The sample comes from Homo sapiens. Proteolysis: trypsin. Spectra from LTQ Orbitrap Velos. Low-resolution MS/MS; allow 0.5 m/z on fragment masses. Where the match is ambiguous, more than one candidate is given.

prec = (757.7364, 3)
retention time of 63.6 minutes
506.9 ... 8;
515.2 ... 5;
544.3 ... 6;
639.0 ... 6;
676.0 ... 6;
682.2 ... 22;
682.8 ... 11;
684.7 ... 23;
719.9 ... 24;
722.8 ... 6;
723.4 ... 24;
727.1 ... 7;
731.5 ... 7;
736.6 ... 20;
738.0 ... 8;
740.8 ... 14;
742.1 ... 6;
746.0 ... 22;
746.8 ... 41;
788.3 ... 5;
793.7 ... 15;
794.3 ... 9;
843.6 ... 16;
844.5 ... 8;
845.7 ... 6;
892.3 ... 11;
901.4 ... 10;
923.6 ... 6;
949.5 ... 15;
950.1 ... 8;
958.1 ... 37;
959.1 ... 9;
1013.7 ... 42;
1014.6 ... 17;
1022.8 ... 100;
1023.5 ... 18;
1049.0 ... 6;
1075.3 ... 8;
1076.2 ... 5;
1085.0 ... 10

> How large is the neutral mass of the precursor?
2270.187 Da, from (m/z − 1.00728) × 3.

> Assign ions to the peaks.
544.3 = y4, 788.3 = y6 +ED, 794.3 = y13^2, 843.6 = y14^2 +V, 958.1 = y16^2 +ND, 1022.8 = y17^2 +E, 682.2 = y17^3, 719.9 = y18^3 +L, 1049.0 = b18^2, 1013.7 = y17-18^2, 901.4 = y7 or y15^2

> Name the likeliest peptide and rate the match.
NLENDVNSLKDQLEDLKKR
Conf.: secure, 99%